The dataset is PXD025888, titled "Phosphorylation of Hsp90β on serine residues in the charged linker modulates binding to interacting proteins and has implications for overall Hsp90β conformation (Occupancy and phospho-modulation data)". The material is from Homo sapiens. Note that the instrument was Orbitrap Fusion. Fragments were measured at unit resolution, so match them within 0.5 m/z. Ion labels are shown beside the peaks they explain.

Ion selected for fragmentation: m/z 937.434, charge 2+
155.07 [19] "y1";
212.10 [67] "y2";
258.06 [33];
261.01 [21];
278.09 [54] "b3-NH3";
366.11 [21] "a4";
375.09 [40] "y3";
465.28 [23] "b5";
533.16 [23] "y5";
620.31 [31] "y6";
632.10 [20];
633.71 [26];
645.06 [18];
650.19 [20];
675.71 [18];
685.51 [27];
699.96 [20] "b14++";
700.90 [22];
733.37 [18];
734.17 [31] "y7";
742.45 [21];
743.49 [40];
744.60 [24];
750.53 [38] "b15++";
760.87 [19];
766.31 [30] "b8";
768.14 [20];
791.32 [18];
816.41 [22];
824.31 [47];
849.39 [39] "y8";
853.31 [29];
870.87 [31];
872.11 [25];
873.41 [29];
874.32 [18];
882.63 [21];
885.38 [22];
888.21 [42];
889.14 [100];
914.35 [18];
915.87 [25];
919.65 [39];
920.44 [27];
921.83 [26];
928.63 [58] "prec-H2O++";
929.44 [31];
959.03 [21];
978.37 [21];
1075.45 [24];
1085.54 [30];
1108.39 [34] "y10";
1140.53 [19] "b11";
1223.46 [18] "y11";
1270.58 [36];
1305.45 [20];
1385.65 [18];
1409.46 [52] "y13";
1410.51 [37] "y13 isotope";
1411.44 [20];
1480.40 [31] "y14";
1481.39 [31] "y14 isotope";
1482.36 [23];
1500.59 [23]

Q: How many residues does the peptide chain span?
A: 18 residues.

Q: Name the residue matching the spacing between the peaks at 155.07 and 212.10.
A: The interval measures 57.03 and matches glycine (G), residue mass 57.02.

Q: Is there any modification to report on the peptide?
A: Yes, it carries a heavy SILAC label on K1 and a heavy SILAC label on K18.

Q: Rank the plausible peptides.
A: K(+8)TGVAGEDMQDNSGTYGK(+8) (prob. 0.99)